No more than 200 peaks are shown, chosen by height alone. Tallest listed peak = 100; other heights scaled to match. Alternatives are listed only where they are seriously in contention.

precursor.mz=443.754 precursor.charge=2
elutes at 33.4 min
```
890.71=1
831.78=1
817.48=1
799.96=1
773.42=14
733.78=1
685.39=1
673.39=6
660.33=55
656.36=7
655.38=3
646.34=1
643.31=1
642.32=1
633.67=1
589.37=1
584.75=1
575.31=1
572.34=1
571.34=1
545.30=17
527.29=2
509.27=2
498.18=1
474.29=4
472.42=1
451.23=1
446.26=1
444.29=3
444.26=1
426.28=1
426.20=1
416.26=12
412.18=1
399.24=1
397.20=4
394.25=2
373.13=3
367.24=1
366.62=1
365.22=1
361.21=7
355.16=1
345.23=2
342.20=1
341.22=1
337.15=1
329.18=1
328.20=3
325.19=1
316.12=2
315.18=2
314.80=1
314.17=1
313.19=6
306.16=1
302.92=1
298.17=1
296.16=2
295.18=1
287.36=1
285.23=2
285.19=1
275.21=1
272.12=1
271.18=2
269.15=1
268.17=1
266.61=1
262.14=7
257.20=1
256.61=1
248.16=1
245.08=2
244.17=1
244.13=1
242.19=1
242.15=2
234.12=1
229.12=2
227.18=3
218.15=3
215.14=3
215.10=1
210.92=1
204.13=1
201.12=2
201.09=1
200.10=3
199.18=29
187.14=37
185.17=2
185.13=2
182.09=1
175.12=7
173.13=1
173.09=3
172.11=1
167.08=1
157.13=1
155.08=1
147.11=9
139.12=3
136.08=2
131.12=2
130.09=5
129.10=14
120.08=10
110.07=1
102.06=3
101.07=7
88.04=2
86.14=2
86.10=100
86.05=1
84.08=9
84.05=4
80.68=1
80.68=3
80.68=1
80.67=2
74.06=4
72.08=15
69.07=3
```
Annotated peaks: y1 (175.12), y3 (345.23), y4 (416.26), y5 (545.30), y6 (660.33), y7 (773.42), b2 (227.18), b3 (342.20), y2-NH3 (271.18), y3-NH3 (328.20), y4-NH3 (399.24), y5-H2O (527.29), y6-H2O (642.32), y6-NH3 (643.31), a2 (199.18), internal EA-CO (173.09), internal EA (201.09), internal ID-CO (201.12), internal ID (229.12), internal AGL (242.15), internal DE (245.08), internal DEA (316.12), internal DEAG (373.13), Imm-E-H2O (84.05), Imm-L/I (86.10), Imm-D (88.04), Imm-E (102.06)
First choice: IIDEAGLR
Assignment confidence: fair, 65%
Other possibilities: LIDEAGLR [speculative, 30%]
The I/L forms fit the peaks equally well.
Neutral mass: 885.493 Da

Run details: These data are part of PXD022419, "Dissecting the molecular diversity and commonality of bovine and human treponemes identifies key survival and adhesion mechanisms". Sample details: organism: Treponema phagedenis; material: cell pellet. Digestion was done with trypsin. Spectra from Q Exactive.